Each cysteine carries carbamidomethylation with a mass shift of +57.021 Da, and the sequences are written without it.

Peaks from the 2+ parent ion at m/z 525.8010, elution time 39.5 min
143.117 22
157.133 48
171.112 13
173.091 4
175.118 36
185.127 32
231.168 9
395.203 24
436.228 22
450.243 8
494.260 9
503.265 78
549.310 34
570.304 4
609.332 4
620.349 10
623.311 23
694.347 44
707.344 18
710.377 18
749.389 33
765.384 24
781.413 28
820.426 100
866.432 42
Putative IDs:
1) LAQHVAEALV, secure
Modified residues: none
Chemical formula: C47H79N13O14
Calculated mass: 1049.5869 Da
Precursor mass error: +0.5 ppm
Intensity explained: 43%
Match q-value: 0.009
Observed mass: 1049.587 Da
Fragment assignments:
157.133  a2
185.127  b2
231.168  y2
436.228  int. AQHV
450.243  b4
549.310  b5
620.349  b6
749.389  b7
820.426  b8

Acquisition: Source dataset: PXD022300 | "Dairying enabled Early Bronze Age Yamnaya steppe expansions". Sample conditions: organism: Homo sapiens; material: dental calculus (ancient). Proteins were subjected to digestion with trypsin. Instrument used: Q Exactive HF.